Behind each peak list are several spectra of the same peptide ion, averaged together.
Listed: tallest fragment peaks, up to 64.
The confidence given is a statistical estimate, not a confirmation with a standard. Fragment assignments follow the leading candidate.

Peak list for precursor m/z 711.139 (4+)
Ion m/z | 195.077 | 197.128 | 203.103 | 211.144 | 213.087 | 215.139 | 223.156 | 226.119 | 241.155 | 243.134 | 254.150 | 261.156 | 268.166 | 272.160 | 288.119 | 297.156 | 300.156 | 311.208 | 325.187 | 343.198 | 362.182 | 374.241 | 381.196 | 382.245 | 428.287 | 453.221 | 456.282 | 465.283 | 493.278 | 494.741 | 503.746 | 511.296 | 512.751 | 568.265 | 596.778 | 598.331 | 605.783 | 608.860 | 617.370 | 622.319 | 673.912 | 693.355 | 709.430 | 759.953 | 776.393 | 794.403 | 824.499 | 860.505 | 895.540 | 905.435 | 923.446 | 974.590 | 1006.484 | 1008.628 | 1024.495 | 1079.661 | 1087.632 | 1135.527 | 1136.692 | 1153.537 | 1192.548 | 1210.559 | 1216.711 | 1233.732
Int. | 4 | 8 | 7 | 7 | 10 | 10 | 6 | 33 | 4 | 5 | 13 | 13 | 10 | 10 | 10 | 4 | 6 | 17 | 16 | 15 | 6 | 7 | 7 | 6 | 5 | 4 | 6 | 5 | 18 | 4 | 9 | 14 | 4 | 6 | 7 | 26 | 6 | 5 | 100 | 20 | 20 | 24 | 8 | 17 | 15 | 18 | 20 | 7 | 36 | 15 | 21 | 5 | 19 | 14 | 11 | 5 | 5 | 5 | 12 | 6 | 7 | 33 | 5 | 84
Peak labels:
261.16 → y_2
374.24 → y_3
511.30 → y_4
598.33 → y_5
824.50 → y_7
895.54 → y_8
1008.63 → y_9
1079.66 → y_10
1233.73 → y_12
617.37 → y_12^2
673.91 → y_13^2
709.43 → y_14^2
759.95 → y_15^2
243.13 → b_2
493.28 → b_4
622.32 → b_5
693.36 → b_6
794.40 → b_7
923.45 → b_8
1024.50 → b_9
512.75 → b_9^2
1153.54 → b_10
1210.56 → b_11
605.78 → b_11^2
1216.71 → y_12-NH3
608.86 → y_12-NH3^2
362.18 → b_3-H2O
776.39 → b_7-H2O
905.44 → b_8-H2O
453.22 → b_8-H2O^2
1006.48 → b_9-H2O
503.75 → b_9-H2O^2
1135.53 → b_10-H2O
568.27 → b_10-H2O^2
1192.55 → b_11-H2O
596.78 → b_11-H2O^2
215.14 → a_2
465.28 → a_4
211.14 → int LP
226.12 → int PGA
254.15 → int GIT-H2O
268.17 → int LPG
272.16 → int GIT
288.12 → int TEG
300.16 → int EGI
343.20 → int GITA
Match: LEHIEATETEGITALPGAIALLSHLNK
Certainty: 99%
Lower-ranked matches: none close
Modified residues: none; Chemical formula: C126H209N33O41; Monoisotopic mass: 2840.5284 Da; Explained intensity: 85%; Backbone bonds with an ion: 21 of 26; Taxon: Escherichia coli; Residues the ladder does not order: L1-E2, H3-I4, P16-G17, N26-K27

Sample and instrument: Source organism: Escherichia coli. The method of fragmentation was HCD.